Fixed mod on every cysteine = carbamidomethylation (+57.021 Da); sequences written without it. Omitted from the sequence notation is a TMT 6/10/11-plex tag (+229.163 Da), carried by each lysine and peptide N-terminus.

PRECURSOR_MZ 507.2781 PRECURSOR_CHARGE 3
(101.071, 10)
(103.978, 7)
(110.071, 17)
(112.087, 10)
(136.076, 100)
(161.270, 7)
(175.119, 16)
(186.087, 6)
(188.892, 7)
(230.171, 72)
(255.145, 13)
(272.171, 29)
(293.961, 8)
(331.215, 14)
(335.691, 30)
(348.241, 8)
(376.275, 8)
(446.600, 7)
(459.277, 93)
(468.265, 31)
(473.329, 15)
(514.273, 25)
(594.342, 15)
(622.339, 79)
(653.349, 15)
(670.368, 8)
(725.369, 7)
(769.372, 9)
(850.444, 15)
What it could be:
* TQYIDGQGRPR (99%)
Molecular formula: C62[13C]4H107N20[15N]O20
Monoisotopic mass: 1518.8106 Da
Error: +1.2 ppm
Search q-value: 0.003
Peptide ends: one end was not made by the enzyme
Peak annotations:
175.119	y1
272.171	y2
670.368	y6
335.691	y6^2+
331.215	b1
459.277	b2
622.339	b3
850.444	b5
255.145	y2-17
468.265	y4-17
653.349	y6-17
594.342	a3
186.087	int(GQ)
101.071	imm Q
112.087	imm R-17
136.076	imm Y
230.171	intact tag

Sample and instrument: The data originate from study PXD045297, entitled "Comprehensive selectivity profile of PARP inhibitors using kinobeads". Sample: Homo sapiens. Experimental condition: material: lysate mix of HEK293, K-562, HepG2 cells and placenta; method: kinobeads pull-down, TMT labelled. Digestion of the proteins employed trypsin.